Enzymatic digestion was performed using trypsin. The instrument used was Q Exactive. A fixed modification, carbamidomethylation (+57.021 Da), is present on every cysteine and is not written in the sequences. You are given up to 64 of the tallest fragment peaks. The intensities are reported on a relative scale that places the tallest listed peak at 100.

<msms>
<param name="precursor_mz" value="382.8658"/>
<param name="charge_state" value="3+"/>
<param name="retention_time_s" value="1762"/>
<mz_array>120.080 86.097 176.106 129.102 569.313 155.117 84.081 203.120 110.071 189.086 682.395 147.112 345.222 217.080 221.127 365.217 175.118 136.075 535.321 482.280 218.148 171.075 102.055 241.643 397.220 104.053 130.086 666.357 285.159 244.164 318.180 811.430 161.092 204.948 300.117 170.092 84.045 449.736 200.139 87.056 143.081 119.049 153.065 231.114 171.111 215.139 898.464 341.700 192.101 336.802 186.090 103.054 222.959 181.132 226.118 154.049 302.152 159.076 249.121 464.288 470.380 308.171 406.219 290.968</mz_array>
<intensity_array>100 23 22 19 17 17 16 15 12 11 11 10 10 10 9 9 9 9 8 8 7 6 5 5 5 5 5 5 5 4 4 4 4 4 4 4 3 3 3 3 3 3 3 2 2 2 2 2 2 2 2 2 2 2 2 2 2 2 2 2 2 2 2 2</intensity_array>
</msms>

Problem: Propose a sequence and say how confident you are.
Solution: FTSELSHGLR
Posterior probability: 0.99
Competing matches: none close

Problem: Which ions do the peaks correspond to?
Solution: 84.045 = immonium E-H2O, 86.097 = immonium L/I, 102.055 = immonium E, 110.071 = immonium H, 120.080 = immonium F, 161.092 = internal-TS-CO, 171.075 = internal-TS-H2O, 171.111 = internal-GL, 175.118 = y1, 189.086 = internal-TS, 217.080 = internal-SE, 221.127 = a2, 231.114 = b2-H2O, 241.643 = y4(2+), 249.121 = b2, 285.159 = y5(2+), 308.171 = internal-HGL, 341.700 = y6(2+), 345.222 = y3, 397.220 = y7-H2O(2+), 406.219 = y7(2+), 449.736 = y8(2+), 482.280 = y4, 569.313 = y5, 682.395 = y6, 811.430 = y7, 898.464 = y8